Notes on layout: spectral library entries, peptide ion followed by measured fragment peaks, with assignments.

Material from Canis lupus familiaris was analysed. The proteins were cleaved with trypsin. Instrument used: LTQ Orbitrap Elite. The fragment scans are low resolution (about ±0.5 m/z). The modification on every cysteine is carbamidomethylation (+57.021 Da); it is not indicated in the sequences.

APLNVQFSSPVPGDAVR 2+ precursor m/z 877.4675
<peaks>
[325.20, 71]
[478.31, 100] b5-17
[495.21, 114] b5
[521.40, 68]
[588.35, 67]
[606.32, 147] b6-17
[614.27, 999] y6
[615.32, 224] y6 M+1
[623.28, 65] b6
[690.77, 53]
[750.41, 54]
[752.39, 85] b7-18
[753.32, 139] b7-17
[765.96, 69]
[769.68, 80]
[770.36, 153] b7
[779.15, 56]
[787.45, 51]
[791.61, 62]
[810.38, 528] y8
[811.39, 181] y8 M+1
[821.41, 66]
[823.57, 63]
[824.37, 52]
[825.97, 64]
[826.58, 82]
[834.63, 70]
[841.85, 318] y16^2+
[842.51, 191]
[844.88, 59]
[850.71, 145]
[851.40, 111]
[856.36, 57]
[857.49, 84] b8
[858.50, 73]
[859.45, 147]
[860.28, 66]
[897.42, 488] y9
[898.47, 97] y9 M+1
[909.38, 82]
[923.24, 119]
[927.45, 93] b9-17
[984.54, 500] y10
[985.48, 130] y10 M+1
[986.62, 65]
[1105.59, 55]
[1122.71, 143]
[1123.62, 103]
[1124.44, 63]
[1131.51, 498] y11
[1132.60, 163] y11 M+1
[1140.57, 313] b11
[1141.61, 175] b11 M+1
[1242.65, 95] y12-17
[1243.59, 90] y12-17 M+1
[1259.57, 439] y12
[1260.63, 173] y12 M+1
[1358.65, 132] y13
[1359.72, 112] y13 M+1
[1409.76, 78] b14
[1472.91, 78]
[1473.71, 130]
[1481.73, 69]
[1579.77, 80] b16
</peaks>
Match probability: 99%

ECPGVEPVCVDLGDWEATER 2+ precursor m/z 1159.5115
<peaks>
[383.19, 33]
[436.49, 27]
[476.19, 28] y4
[497.19, 24]
[543.28, 27] b5
[654.32, 57] b6-18
[655.47, 32] b6-18 M+1
[672.32, 31] b6
[788.35, 30]
[791.41, 75] y6
[839.14, 25]
[907.79, 25]
[938.54, 46]
[947.98, 25]
[963.50, 132] y8
[964.51, 30] y8 M+1
[981.09, 32]
[989.21, 25]
[996.47, 31]
[1006.45, 24]
[1015.16, 999] y18^2+
[1016.08, 24]
[1040.82, 32]
[1061.12, 30]
[1066.14, 37]
[1074.61, 84]
[1075.78, 57]
[1076.67, 88] y9
[1077.63, 49] y9 M+1
[1095.56, 25]
[1096.66, 28]
[1099.25, 47]
[1107.91, 57]
[1108.85, 121]
[1109.75, 33]
[1113.23, 26]
[1116.63, 72]
[1117.66, 38]
[1118.56, 31]
[1127.64, 55] b10
[1132.44, 35]
[1133.21, 28]
[1138.33, 38]
[1139.49, 25]
[1141.18, 62]
[1142.03, 79]
[1145.19, 39]
[1150.14, 32]
[1191.55, 139] y10
[1192.57, 29] y10 M+1
[1290.74, 74] y11
[1355.44, 30]
[1406.42, 29]
[1450.70, 88] y12
[1451.82, 79] y12 M+1
[1556.08, 29]
[1632.76, 32]
[1646.77, 480] y14
[1647.76, 272] y14 M+1
[1757.84, 35] y15-18
[1775.84, 168] y15
[1776.78, 84] y15 M+1
[1842.80, 24] b16
[1931.86, 30] y17
</peaks>
Match probability: 99%

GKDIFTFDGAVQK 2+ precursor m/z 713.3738
<peaks>
[227.97, 42]
[257.16, 62] y2-18
[274.23, 54]
[276.06, 45]
[284.13, 50] b3-17
[301.29, 100] b3
[385.27, 51]
[386.29, 74] a4
[397.25, 43] b4-17
[414.35, 201] b4
[415.26, 55] b4 M+1
[457.33, 46]
[498.56, 46]
[499.40, 43]
[502.33, 364] y5
[503.59, 45]
[533.55, 57] a5
[561.49, 225] b5
[562.36, 75] b5 M+1
[590.84, 105]
[617.35, 220] y6
[618.32, 58] y6 M+1
[644.40, 146] b6-18
[645.55, 53]
[646.97, 54]
[660.81, 157]
[662.41, 133] b6
[684.53, 44]
[687.35, 49]
[687.96, 65]
[691.58, 45]
[695.50, 103]
[696.37, 62]
[697.55, 86]
[698.85, 95]
[704.12, 201]
[764.39, 251] y7
[765.54, 51] y7 M+1
[809.47, 70] b7
[810.48, 66]
[829.88, 43]
[830.94, 49]
[847.81, 44]
[865.58, 645] y8
[866.54, 198] y8 M+1
[924.59, 337] b8
[925.63, 79] b8 M+1
[955.95, 42]
[957.67, 50]
[994.63, 47] y9-18
[1012.62, 999] y9
[1013.67, 396] y9 M+1
[1052.60, 50] b10
[1094.55, 51]
[1125.69, 273] y10
[1126.67, 116] y10 M+1
[1151.68, 136] b11
[1152.66, 99] b11 M+1
[1154.74, 45]
[1184.65, 45]
[1240.72, 393] y11
[1241.72, 239] y11 M+1
[1280.77, 94]
[1297.77, 63]
</peaks>
Match probability: 99%

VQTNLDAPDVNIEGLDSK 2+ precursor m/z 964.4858
<peaks>
[467.08, 81]
[555.25, 39]
[563.29, 39]
[627.36, 70]
[648.39, 53] y6
[671.26, 84] b6
[672.29, 44] b6 M+1
[696.80, 65]
[697.47, 130]
[725.08, 78]
[742.26, 170] b7
[743.27, 89] b7 M+1
[752.74, 42]
[765.63, 97]
[771.23, 73]
[801.23, 41]
[805.03, 42]
[810.21, 93]
[818.19, 84]
[820.71, 52]
[836.49, 67]
[849.52, 47]
[850.85, 178] y16^2+
[864.32, 70]
[865.69, 45]
[872.97, 55]
[874.32, 93]
[875.54, 66]
[881.91, 41]
[887.73, 241]
[893.80, 999]
[900.68, 68]
[922.84, 51]
[928.45, 104]
[929.43, 46]
[932.42, 173]
[942.58, 39]
[943.69, 66]
[946.57, 263]
[947.47, 142]
[1050.77, 59]
[1053.56, 61] b10
[1062.43, 39]
[1119.55, 113]
[1164.63, 41]
[1168.96, 83]
[1186.62, 669] y11
[1207.67, 40]
[1257.70, 338] y12
[1273.63, 49]
[1280.66, 58] b12
[1340.07, 162]
[1340.97, 78]
[1369.62, 60]
[1372.71, 259] y13
[1392.71, 45] b13-17
[1393.70, 41] b13-17 M+1
[1485.61, 48] y14
[1498.89, 83]
[1544.80, 45]
[1599.78, 112] y15
[1677.93, 48] b16-17
[1694.61, 52]
[1700.81, 123] y16
</peaks>
Match probability: 99%

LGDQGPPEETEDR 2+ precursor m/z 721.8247
<peaks>
[244.11, 41]
[286.06, 76] b3
[290.08, 62] y2
[303.06, 51]
[351.00, 29]
[358.15, 42]
[386.08, 34] a4
[396.52, 33]
[408.12, 40]
[414.09, 96] b4
[419.21, 87] y3
[436.02, 49]
[443.25, 53] a5
[453.14, 52] b5-18
[454.17, 94] b5-17
[471.19, 125] b5
[477.69, 32]
[486.80, 156] y8^2+
[489.28, 49]
[520.32, 170] y4
[535.60, 37]
[551.03, 65]
[570.46, 117] y10-18^2+
[571.20, 33]
[579.68, 112] y10^2+
[584.01, 36]
[592.97, 39]
[605.60, 38]
[606.27, 31]
[636.93, 42]
[637.95, 43]
[649.17, 162] y5
[650.29, 44] y5 M+1
[656.50, 37]
[657.24, 38]
[665.46, 67]
[669.30, 336]
[675.52, 38]
[703.42, 153]
[704.26, 103]
[704.92, 37]
[712.92, 172] prec-18^2+
[730.47, 41]
[778.22, 107] y6
[794.42, 38] b8
[875.38, 234] y7
[876.29, 68] y7 M+1
[905.25, 30] b9-18
[908.73, 31]
[916.22, 29]
[946.57, 40]
[947.43, 37]
[948.67, 37]
[954.24, 44]
[955.42, 31]
[972.37, 999] y8
[973.44, 420] y8 M+1
[974.80, 58]
[1024.44, 53] b10
[1029.35, 731] y9
[1030.34, 290] y9 M+1
[1140.46, 65] y10-17
[1153.45, 48] b11
[1268.55, 69] b12
</peaks>
Match probability: 99%

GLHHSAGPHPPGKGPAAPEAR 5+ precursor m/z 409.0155
<peaks>
[143.15, 83] a2
[236.80, 282] y4^2+
[246.13, 220] y2
[289.47, 43]
[299.14, 27]
[302.72, 23]
[331.23, 32]
[338.80, 79]
[340.30, 32]
[353.49, 24]
[354.18, 51]
[357.70, 23]
[371.58, 38]
[375.18, 116] y3
[377.33, 28]
[381.77, 117]
[383.42, 999] y12^3+
[384.40, 62]
[386.33, 202]
[387.02, 43]
[388.93, 116]
[393.32, 173]
[395.58, 48]
[397.48, 33]
[398.41, 31]
[400.17, 56]
[417.81, 124]
[425.10, 71]
[433.98, 256]
[434.73, 82]
[438.89, 220]
[443.23, 38]
[445.40, 150] b4
[447.78, 599] b9^2+
[448.83, 47]
[449.73, 35]
[451.77, 54]
[458.03, 31]
[461.55, 51]
[464.20, 145]
[468.09, 62]
[468.75, 456] y10-18^2+ or y10-17^2+
[469.53, 39]
[470.34, 28]
[472.32, 287] y4
[473.29, 65] y4 M+1
[478.54, 23]
[480.54, 129] y15^3+
[503.89, 94]
[508.74, 41]
[515.42, 58]
[517.94, 115]
[524.22, 236] b17^3+
[525.90, 207] y11^2+
[527.06, 46]
[533.19, 98] y17^3+
[543.28, 55] y5
[552.10, 43]
[573.67, 26]
[574.92, 120]
[579.39, 23]
[660.49, 25]
[673.91, 44]
[706.47, 23]
</peaks>
Match probability: 99%